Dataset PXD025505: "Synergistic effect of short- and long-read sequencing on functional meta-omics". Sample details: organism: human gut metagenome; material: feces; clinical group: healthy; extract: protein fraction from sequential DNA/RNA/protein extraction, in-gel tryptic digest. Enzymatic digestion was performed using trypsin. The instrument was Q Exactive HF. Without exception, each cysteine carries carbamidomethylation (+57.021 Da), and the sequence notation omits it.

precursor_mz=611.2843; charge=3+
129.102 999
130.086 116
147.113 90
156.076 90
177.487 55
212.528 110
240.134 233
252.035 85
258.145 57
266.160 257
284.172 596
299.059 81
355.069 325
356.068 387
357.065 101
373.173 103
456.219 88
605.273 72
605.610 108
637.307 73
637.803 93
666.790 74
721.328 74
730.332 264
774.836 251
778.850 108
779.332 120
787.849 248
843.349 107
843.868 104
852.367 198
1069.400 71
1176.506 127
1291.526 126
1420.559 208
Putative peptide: KEN(deam)GETRPYHYGDHK
Match probability: 0.99
Elemental formula: C79H114N24O27
Precursor error: +1.4 ppm
Matched intensity: 69%
Cleavages seen: 7 of 14
Measured neutral mass: 1830.831 Da
Identified fragments: 129.102: y(1)-H2O, 130.086: y(1)-NH3, 147.113: y(1), 240.134: b(2)-H2O, 258.145: b(2), 266.160: y(2)-H2O, 284.172: y(2), 373.173: b(3), 456.219: y(4), 605.273: parent-H2O+++, 605.610: parent-NH3+++, 637.307: y(10)++, 637.803: y(10)++ M+1, 721.328: y(12)-H2O++, 730.332: y(12)++, 774.836: b(13)++, 778.850: y(13)-H2O++, 779.332: y(13)-NH3++, 787.849: y(13)++, 843.868: y(14)-NH3++, 852.367: y(14)++